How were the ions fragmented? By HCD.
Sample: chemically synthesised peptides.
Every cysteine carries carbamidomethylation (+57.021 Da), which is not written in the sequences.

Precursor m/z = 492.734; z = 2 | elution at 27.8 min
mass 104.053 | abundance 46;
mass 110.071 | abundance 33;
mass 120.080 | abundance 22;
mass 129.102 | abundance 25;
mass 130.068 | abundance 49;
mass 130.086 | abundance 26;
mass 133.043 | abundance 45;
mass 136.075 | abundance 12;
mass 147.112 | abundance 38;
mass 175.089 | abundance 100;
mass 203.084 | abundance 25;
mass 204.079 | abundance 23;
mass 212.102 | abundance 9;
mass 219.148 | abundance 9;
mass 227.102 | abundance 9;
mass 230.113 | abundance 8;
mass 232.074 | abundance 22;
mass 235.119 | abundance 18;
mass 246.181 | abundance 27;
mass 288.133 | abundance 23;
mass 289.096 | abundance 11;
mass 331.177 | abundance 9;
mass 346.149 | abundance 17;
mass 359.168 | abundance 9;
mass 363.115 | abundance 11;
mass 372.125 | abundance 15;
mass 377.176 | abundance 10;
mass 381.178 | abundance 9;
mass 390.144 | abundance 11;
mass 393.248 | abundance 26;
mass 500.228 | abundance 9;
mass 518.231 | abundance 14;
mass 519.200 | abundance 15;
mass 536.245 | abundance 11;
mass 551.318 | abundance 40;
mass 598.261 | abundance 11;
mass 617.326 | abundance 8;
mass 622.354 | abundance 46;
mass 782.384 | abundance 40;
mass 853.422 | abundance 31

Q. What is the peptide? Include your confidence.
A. MACAGTFVK
How sure: very strong, 99%

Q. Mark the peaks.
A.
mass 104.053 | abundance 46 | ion imm(M);
mass 110.071 | abundance 33 | ion ?;
mass 120.080 | abundance 22 | ion imm(F);
mass 129.102 | abundance 25 | ion y(1)-H2O+;
mass 130.068 | abundance 49 | ion ?;
mass 130.086 | abundance 26 | ion y(1)-NH3+;
mass 133.043 | abundance 45 | ion imm(C(cam));
mass 136.075 | abundance 12 | ion ?;
mass 147.112 | abundance 38 | ion y(1)+;
mass 175.089 | abundance 100 | ion a(2)+;
mass 203.084 | abundance 25 | ion b(2)+;
mass 204.079 | abundance 23 | ion int. AC-CO;
mass 212.102 | abundance 9 | ion int. AGT-H2O;
mass 219.148 | abundance 9 | ion ?;
mass 227.102 | abundance 9 | ion ?;
mass 230.113 | abundance 8 | ion int. AGT;
mass 232.074 | abundance 22 | ion int. AC;
mass 235.119 | abundance 18 | ion ?;
mass 246.181 | abundance 27 | ion y(2)+;
mass 288.133 | abundance 23 | ion ?;
mass 289.096 | abundance 11 | ion int. CAG;
mass 331.177 | abundance 9 | ion ?;
mass 346.149 | abundance 17 | ion ?;
mass 359.168 | abundance 9 | ion ?;
mass 363.115 | abundance 11 | ion b(3)+;
mass 372.125 | abundance 15 | ion ?;
mass 377.176 | abundance 10 | ion ?;
mass 381.178 | abundance 9 | ion ?;
mass 390.144 | abundance 11 | ion int. CAGT;
mass 393.248 | abundance 26 | ion y(3)+;
mass 500.228 | abundance 9 | ion ?;
mass 518.231 | abundance 14 | ion ?;
mass 519.200 | abundance 15 | ion ?;
mass 536.245 | abundance 11 | ion ?;
mass 551.318 | abundance 40 | ion y(5)+;
mass 598.261 | abundance 11 | ion ?;
mass 617.326 | abundance 8 | ion ?;
mass 622.354 | abundance 46 | ion y(6)+;
mass 782.384 | abundance 40 | ion y(7)+;
mass 853.422 | abundance 31 | ion y(8)+

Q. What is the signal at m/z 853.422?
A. Ion: y(8)+. m/z: 853.422. Corresponds to the last 8 residues (ACAGTFVK), charge 1+.

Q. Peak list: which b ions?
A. b2 and b3.

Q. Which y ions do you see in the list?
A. y1, y2, y3, y5, y6, y7 and y8.

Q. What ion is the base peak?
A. It is a(2)+ at m/z 175.089: the first 2 residues (MA), charge 1+, minus CO.